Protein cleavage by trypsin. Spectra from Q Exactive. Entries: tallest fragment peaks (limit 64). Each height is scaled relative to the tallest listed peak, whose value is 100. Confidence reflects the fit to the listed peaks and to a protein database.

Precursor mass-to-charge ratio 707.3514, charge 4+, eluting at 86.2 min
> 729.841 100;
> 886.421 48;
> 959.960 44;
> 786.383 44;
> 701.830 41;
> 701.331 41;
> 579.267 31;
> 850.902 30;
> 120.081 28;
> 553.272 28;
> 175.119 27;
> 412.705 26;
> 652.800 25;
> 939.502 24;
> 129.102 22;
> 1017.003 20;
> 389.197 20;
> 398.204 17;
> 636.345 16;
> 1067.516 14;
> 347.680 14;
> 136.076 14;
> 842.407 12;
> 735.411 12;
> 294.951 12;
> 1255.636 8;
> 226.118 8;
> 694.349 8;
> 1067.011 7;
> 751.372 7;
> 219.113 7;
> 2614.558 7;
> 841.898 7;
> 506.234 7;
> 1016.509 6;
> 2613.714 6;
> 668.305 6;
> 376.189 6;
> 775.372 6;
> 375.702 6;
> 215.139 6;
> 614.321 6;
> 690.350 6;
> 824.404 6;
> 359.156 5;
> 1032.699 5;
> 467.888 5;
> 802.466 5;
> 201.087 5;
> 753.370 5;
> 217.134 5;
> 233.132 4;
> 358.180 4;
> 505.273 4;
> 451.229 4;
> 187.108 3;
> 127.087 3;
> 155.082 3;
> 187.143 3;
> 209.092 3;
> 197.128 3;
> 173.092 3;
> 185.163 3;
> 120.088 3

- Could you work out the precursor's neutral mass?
  2825.376 Da = 4 × (m/z − 1.00728).

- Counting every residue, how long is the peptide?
  Its length is 25 residues.

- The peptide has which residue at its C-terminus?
  R, arginine.

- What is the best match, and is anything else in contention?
  DKDVVHTLFAEIGPFFADRDGGYTR, 99%

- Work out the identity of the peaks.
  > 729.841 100 y13++;
> 886.421 48 y16++;
> 959.960 44 y17++;
> 786.383 44 y14++;
> 701.830 41 y12++ isotope;
> 701.331 41 y12++;
> 579.267 31 y10++;
> 850.902 30 y15++;
> 120.081 28 F immonium;
> 553.272 28 y5;
> 175.119 27 y1;
> 412.705 26 y7++;
> 652.800 25 y11++;
> 939.502 24 unknown;
> 129.102 22 unknown;
> 1017.003 20 unknown;
> 389.197 20 b7-H2O++;
> 398.204 17 b7++;
> 636.345 16 unknown;
> 1067.516 14 y19++ isotope;
> 347.680 14 b6++;
> 136.076 14 Y immonium;
> 842.407 12 y15-NH3++;
> 735.411 12 unknown;
> 294.951 12 unknown;
> 1255.636 8 b11;
> 226.118 8 b2-H2O;
> 694.349 8 b6;
> 1067.011 7 y19++;
> 751.372 7 unknown;
> 219.113 7 FA internal;
> 2614.558 7 unknown;
> 841.898 7 y15-H2O++;
> 506.234 7 unknown;
> 1016.509 6 y18++;
> 2613.714 6 unknown;
> 668.305 6 y6;
> 376.189 6 unknown;
> 775.372 6 unknown;
> 375.702 6 unknown;
> 215.139 6 TL internal;
> 614.321 6 unknown;
> 690.350 6 unknown;
> 824.404 6 y7;
> 359.156 5 b3;
> 1032.699 5 unknown;
> 467.888 5 y12+++;
> 802.466 5 unknown;
> 201.087 5 AE internal;
> 753.370 5 b14-NH3++;
> 217.134 5 unknown;
> 233.132 4 unknown;
> 358.180 4 unknown;
> 505.273 4 unknown;
> 451.229 4 DVVH internal;
> 187.108 3 unknown;
> 127.087 3 GP-CO internal;
> 155.082 3 GP internal;
> 187.143 3 TL-CO internal;
> 209.092 3 unknown;
> 197.128 3 TL-H2O internal;
> 173.092 3 AE-CO internal;
> 185.163 3 unknown;
> 120.088 3 unknown